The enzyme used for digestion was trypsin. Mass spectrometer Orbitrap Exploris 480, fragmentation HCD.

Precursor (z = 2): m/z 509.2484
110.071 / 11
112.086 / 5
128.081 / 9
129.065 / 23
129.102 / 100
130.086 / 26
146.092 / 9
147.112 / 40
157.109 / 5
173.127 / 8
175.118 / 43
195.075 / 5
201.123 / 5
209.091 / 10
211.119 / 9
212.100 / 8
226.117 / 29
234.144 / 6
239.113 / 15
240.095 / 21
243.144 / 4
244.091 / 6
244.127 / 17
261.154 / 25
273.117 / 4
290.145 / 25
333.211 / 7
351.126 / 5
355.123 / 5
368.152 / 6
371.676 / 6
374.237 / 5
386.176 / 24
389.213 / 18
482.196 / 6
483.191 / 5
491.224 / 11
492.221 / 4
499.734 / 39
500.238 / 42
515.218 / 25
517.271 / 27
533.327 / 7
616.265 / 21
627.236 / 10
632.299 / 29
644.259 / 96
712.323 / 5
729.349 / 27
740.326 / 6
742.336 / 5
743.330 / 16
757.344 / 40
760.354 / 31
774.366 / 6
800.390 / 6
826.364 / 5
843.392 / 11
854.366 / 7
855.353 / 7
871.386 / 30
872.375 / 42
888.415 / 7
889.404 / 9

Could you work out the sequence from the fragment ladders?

Precursor at m/z 509.2484 and 2+, hence neutral mass 1016.482 Da.

Here is the y series, read from the C-terminus and starting from water plus a proton (19.018):
y1 147.112: +128.094 = K
y2 261.154: +114.042 = N
y3 374.237: +113.083 = L/I
MH+ - last y ion: 643.25 = an unassigned stretch

The b series is read from the N-terminus and starts from a proton (1.007):
b 386.176: +385.169 = an unassigned stretch
b 515.218: +129.042 = E
b 644.259: +129.041 = E
b 757.344: +113.085 = L/I
b 871.386: +114.042 = N
Last b -> MH+ - H2O (whole peptide): 128.09 = K

Sequence with mass gaps: {385.169}EELNK. Any L could be I.

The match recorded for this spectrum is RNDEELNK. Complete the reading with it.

Gap 385.169 -> RND (385.171)
Total: 1016.489 Da calculated, 1016.482 Da from the precursor.

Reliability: very strong
Peak identities: y1-H2O at 129.102, b5 at 644.259, b6 at 757.344, y1 at 147.112, b7 at 871.386, a6 at 729.349, y1-NH3 at 130.086, y2 at 261.154, b4 at 515.218, b3 at 386.176, a5 at 616.265, y2-NH3 at 244.127, a7 at 843.392, b5-NH3 at 627.236, b7-NH3 at 854.366, y3 at 374.237, Imm-R-NH3 at 112.086, y2-H2O at 243.144